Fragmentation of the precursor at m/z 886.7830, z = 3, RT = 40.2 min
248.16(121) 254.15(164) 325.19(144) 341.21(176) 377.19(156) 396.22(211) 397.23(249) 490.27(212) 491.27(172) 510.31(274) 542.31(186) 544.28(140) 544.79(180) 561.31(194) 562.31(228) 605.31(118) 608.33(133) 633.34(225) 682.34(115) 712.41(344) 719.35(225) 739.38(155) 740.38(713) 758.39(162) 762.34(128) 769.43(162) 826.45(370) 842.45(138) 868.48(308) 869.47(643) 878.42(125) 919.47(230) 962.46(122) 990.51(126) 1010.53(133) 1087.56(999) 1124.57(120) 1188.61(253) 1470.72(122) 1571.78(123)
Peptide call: SRGGIAGLGGPSGGTSSATPATVNLDETK
Confidence: high, 90%
Other contenders: none in contention
Elemental formula: C109H184N34O43 | Monoisotopic mass: 2657.3257 Da | Precursor mass error: +0.6 ppm | Matched intensity: 45% | Backbone bonds with an ion: 13 of 28 | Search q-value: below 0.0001 | Precursor neutral mass: 2657.327 Da
Peak identities: 248.16 (y_2) | 325.19 (int. LGGP) | 542.31 (b_6) | 544.28 (y_10 2+) | 544.79 (y_10 2+ iso1) | 605.31 (y_5) | 712.41 (b_8) | 719.35 (y_6) | 769.43 (b_9) | 826.45 (b_10) | 919.47 (y_8) | 990.51 (y_9) | 1010.53 (b_12) | 1087.56 (y_10) | 1124.57 (b_14) | 1188.61 (y_11) | 1470.72 (b_18) | 1571.78 (b_19)

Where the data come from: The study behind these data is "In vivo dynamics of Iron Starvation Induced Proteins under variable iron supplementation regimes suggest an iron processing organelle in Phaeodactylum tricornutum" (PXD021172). The sample was prepared from Phaeodactylum tricornutum. Conditions of this sample: material: cells. The proteins were cleaved with trypsin. Instrument of acquisition: Q Exactive Plus.